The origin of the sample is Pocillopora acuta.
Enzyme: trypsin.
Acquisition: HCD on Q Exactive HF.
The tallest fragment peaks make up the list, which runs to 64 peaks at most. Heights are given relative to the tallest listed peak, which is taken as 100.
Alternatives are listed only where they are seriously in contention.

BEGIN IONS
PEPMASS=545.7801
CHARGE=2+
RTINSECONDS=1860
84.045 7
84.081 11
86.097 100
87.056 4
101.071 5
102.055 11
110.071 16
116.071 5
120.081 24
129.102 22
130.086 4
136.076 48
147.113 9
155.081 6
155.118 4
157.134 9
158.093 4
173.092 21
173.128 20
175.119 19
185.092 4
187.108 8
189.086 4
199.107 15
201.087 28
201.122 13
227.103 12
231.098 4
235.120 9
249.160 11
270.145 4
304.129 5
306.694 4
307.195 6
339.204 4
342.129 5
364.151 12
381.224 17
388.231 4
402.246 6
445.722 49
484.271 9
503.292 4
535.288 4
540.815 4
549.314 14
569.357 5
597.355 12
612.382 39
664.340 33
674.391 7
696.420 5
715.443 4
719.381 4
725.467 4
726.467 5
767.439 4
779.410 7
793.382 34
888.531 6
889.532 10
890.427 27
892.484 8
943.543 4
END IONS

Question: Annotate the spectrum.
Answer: 175.119 -> y1; 402.246 -> y3; 549.314 -> y4; 664.340 -> y5; 793.382 -> y6; 890.427 -> y7; 445.722 -> y7++; 201.122 -> b2; 158.093 -> y1-NH3; 173.128 -> a2; 185.092 -> internal-SP; 199.107 -> internal-PE-CO; 227.103 -> internal-PE; 342.129 -> internal-PED; 84.045 -> imm(E-H2O); 86.097 -> imm(L/I); 87.056 -> imm(N); 102.055 -> imm(E); 120.081 -> imm(F)

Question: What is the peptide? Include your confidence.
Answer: LSPEDFNLR
Conf.: 99%
Probable second peptide in the scan: RVPMIVTASSLVPHK (3+), giving 147.113 -> y1; 381.224 -> y3; 484.271 -> b4; 597.355 -> b5; 696.420 -> b6; 767.439 -> y7